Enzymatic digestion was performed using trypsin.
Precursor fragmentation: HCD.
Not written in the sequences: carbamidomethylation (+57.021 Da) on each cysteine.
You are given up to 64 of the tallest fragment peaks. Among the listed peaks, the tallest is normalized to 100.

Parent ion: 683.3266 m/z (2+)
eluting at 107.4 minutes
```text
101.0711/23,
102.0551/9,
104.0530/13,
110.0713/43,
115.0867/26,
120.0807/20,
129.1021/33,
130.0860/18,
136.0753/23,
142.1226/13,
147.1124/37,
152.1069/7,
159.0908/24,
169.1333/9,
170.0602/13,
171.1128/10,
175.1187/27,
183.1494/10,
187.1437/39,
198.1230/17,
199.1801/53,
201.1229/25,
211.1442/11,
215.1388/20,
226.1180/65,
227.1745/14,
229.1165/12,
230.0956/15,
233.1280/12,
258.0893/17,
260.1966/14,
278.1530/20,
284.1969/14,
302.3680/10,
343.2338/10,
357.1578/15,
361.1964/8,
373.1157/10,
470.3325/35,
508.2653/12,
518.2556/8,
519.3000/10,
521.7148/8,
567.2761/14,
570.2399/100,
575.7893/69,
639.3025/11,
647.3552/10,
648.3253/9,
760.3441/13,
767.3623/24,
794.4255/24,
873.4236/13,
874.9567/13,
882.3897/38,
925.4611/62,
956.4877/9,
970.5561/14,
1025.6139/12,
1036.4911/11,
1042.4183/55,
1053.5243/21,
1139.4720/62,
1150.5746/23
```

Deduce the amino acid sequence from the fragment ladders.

The precursor sits at m/z 683.3266 with charge 2+, so the neutral mass is 1364.639 Da.

With water plus a proton (19.018) as the starting point, the y ladder from the C-terminus reads:
y1 175.1187: +156.1009 = R
y2 361.1964: +186.0777 = W
y3 508.2653: +147.0689 = F
y4 639.3025: +131.0372 = M
y5 767.3623: +128.0598 = Q
y6 882.3897: +115.0274 = D
y7 1042.4183: +160.0286 = C(+57.02)
y8 1139.4720: +97.0537 = P
Between the last y ion and the whole peptide (MH+): 226.17 = tentatively L/I + L/I

Partial sequence: <gap 226.17>PCDQMFWR.

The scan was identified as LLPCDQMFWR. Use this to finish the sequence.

226.17: LL, 226.168 by calculation
Its calculated mass is 1364.637 Da, and the precursor gives 1364.639.

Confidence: almost certain, 99%
Labelled peaks:
| m/z | ion |
|---|---|
| 175.12 | y1 +R |
| 361.20 | y2 +W |
| 508.27 | y3 +F |
| 639.30 | y4 +M |
| 767.36 | y5 +Q |
| 882.39 | y6 +D |
| 1042.42 | y7 +C |
| 521.71 | y7++ |
| 1139.47 | y8 +P |
| 570.24 | y8++ |
| 227.17 | b2 +LL |
| 199.18 | a2 |
| 373.12 | int(PCD) |
| 101.07 | imm Q |
| 104.05 | imm M |
| 120.08 | imm F |
| 159.09 | imm W |
Likely co-fragmented peptide: LTPQMFQQLMK [z=2] - y1 147.11, b2 215.14, y2 278.15, y4 519.30, y5 647.36, y6 794.43, y7 925.46, y8 1053.52, y9 1150.57